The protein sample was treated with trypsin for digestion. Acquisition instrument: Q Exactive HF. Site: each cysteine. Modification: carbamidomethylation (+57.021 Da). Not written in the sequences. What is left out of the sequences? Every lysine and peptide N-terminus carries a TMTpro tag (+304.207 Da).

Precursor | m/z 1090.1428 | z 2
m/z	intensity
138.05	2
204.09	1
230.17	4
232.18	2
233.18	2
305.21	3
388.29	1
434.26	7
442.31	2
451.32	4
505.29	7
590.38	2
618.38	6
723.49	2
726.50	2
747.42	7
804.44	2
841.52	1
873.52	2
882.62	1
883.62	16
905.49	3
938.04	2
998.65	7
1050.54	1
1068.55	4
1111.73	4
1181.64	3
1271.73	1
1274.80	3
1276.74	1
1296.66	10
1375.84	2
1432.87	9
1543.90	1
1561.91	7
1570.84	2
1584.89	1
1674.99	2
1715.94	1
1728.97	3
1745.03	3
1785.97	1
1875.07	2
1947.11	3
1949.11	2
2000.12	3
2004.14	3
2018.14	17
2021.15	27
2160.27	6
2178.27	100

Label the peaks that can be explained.
305.21 tag ion, 434.26 b1, 451.32 y1, 505.29 b2, 590.38 a3, 618.38 b3, 747.42 b4, 804.44 b5, 873.52 y10^2+, 883.62 y2, 905.49 b6, 998.65 y3, 1050.54 b7-18, 1068.55 b7, 1111.73 y4, 1181.64 b8, 1274.80 y5, 1296.66 b9, 1375.84 y6, 1432.87 y7, 1543.90 y8-18, 1561.91 y8, 1674.99 y9, 1728.97 b10

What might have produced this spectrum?
EAIEGTYIDKK
P(correct): 99%

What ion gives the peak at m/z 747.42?
At m/z 747.42 the ion is b4, which denotes the first 4 residues (EAIE), charge 1+.

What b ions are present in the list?
b1, b2, b3, b4, b5, b6, b7, b8, b9 and b10.

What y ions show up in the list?
y1, y2, y3, y4, y5, y6, y7, y8, y9 and y10.